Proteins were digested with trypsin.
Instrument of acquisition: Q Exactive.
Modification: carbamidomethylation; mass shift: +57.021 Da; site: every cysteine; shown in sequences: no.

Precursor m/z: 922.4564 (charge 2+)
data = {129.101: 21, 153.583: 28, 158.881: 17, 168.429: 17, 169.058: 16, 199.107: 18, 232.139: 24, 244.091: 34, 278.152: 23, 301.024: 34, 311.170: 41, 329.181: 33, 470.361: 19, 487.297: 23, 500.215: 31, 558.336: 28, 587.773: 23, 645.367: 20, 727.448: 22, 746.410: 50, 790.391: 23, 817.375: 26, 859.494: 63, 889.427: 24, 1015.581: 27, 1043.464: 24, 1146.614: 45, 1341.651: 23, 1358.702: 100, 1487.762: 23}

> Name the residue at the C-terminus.
Arginine, R.

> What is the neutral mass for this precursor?
1842.898 Da = 2 × (m/z − 1.00728).

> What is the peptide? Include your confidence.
{"ADGIEPDMGVITSAGVVGR": 0.99}

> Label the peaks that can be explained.
232.139 -> y2+, 487.297 -> y5+, 558.336 -> y6+, 645.367 -> y7+, 746.410 -> y8+, 859.494 -> y9+, 1015.581 -> y11+, 1146.614 -> y12+, 1358.702 -> y14+, 1487.762 -> y15+, 244.091 -> b3+, 169.058 -> b2-H2O+, 500.215 -> int(PDMGV)

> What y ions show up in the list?
y2, y5, y6, y7, y8, y9, y11, y12, y14 and y15.

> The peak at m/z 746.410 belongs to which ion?
Peak at m/z 746.410, assigned y8+: the last 8 residues (TSAGVVGR), charge 1+.